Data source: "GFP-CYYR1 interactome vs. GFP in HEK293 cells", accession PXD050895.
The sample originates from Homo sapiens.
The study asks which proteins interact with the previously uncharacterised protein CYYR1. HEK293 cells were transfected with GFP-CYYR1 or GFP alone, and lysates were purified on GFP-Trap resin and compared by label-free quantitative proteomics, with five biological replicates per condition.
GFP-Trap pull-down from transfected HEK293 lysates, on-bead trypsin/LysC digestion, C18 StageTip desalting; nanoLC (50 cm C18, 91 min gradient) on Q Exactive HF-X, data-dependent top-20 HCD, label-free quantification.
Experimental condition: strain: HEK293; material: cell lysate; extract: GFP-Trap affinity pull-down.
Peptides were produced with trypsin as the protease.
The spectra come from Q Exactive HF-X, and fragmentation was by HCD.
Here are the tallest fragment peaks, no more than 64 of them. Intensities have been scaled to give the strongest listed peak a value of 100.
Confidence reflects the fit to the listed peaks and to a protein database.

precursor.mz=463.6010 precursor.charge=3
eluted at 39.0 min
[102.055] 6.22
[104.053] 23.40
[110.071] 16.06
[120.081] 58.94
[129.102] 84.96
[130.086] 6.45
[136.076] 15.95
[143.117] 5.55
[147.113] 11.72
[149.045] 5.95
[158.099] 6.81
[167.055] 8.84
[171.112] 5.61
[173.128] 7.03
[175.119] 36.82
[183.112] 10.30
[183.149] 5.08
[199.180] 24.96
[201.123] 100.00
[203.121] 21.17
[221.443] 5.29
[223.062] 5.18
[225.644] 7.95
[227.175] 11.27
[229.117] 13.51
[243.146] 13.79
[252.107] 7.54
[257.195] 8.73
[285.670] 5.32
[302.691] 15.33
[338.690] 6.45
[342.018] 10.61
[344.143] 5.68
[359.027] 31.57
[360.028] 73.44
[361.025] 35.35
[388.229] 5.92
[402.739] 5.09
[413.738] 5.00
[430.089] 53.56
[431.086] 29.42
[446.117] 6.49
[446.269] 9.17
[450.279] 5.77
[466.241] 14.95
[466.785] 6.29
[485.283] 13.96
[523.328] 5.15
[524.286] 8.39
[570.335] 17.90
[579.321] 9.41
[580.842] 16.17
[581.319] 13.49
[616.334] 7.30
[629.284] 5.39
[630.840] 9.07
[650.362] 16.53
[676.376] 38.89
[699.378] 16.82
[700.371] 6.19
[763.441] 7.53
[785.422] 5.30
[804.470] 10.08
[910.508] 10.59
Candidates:
#1 DLDLKKPIYQR, 99%
Modified residues: none
Chemical formula: C63H105N17O18
Monoisotopic mass: 1387.7823 Da
Explained intensity: 26%
Backbone bonds with an ion: 8 of 10
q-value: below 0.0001
Protein match: S-adenosylmethionine synthase isoform type-2 (MAT2A, P31153)
Residues: 363-373
Residues whose order the peaks leave open: D1-L2, Y9-Q10
Peaks accounted for:
* 136.076 = Y immonium
* 175.119 = y1
* 201.123 = a2
* 229.117 = b2
* 338.690 = y5 2+
* 344.143 = b3
* 402.739 = y6 2+
* 466.241 = y3
* 466.785 = y7 2+
* 523.328 = y8 2+
* 579.321 = y4
* 580.842 = y9 2+
* 676.376 = y5
* 804.470 = y6
Apparently also in the isolation window: MVNHFIAEFKR, 3+, precursor 464.58. Ions: y3 450.279, b5 629.284, y5 650.362, y6 763.441, y7 910.508